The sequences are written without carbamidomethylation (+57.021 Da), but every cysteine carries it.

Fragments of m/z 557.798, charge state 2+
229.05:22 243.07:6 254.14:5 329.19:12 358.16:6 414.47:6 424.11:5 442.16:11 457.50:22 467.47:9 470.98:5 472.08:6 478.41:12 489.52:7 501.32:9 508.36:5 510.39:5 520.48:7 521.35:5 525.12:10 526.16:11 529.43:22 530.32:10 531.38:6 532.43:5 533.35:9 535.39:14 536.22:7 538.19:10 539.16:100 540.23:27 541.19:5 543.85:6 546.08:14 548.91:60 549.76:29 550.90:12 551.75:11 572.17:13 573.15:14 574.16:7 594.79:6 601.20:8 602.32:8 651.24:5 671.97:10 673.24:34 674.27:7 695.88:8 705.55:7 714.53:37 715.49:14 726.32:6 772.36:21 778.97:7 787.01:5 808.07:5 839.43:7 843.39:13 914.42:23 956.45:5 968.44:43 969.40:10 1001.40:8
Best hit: ISAAVFHLEQ
Chance of being right: 99%
Mods: none; Calculated mass: 1113.5819 Da; Share of listed intensity explained: 32%; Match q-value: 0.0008; Order not shown by the fragments: none
Peak annotations: b3-H2O (254.14); b5-H2O (424.11); b5 (442.16); y9^2+ (501.32); y4 (526.16); precursor-H2O^2+ (548.91); y5 (673.24); y5 M+1 (674.27); b7 (726.32); y6 (772.36); b8 (839.43); y7 (843.39); y8 (914.42); b9 (968.44); b9 M+1 (969.40); y9 (1001.40)

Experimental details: The sample: run type: standard; material: synthetic tryptic peptide pool. Peptides were fragmented with CID and the spectra were recorded on Orbitrap Fusion ETD. Fragment m/z values are accurate only to about 0.5. Origin: chemical peptide synthesis.